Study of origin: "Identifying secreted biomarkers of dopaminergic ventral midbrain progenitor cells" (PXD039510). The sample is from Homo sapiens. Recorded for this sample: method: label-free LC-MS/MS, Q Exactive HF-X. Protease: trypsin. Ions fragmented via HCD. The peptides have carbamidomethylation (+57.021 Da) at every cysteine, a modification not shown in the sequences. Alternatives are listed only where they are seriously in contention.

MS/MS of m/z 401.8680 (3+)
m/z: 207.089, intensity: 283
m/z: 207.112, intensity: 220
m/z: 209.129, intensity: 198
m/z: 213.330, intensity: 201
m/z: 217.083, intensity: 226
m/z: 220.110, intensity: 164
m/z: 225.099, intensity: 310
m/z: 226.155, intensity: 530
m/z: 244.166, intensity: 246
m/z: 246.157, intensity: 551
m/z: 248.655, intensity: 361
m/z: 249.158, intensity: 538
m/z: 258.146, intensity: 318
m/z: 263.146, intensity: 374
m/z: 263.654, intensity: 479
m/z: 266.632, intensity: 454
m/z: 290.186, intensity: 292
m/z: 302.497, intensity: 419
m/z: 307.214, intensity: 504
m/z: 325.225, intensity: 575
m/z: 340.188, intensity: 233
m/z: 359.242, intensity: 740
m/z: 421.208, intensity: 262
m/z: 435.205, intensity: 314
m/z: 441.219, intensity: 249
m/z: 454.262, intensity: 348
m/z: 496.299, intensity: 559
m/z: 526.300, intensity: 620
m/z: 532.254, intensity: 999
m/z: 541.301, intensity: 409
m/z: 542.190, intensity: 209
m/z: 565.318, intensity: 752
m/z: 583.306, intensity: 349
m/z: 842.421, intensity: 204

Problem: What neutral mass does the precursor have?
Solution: Applying (m/z − 1.00728) × 3 yields 1202.582 Da.

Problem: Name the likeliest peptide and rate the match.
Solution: KPVSEMPMER
How sure: high

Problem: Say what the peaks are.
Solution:
532.254 → y4
325.225 → b3
226.155 → b2
307.214 → b3-H2O
266.632 → y4²⁺
541.301 → b5
435.205 → y3
209.129 → b2-NH3

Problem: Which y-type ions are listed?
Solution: y3 and y4.

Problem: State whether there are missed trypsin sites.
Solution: Zero missed sites.

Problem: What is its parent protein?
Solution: Ephrin-B3 (EFNB3, Q15768), residues 179 to 188.

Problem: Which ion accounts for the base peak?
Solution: m/z 532.254: y4, the last 4 residues (PMER), charge 1+.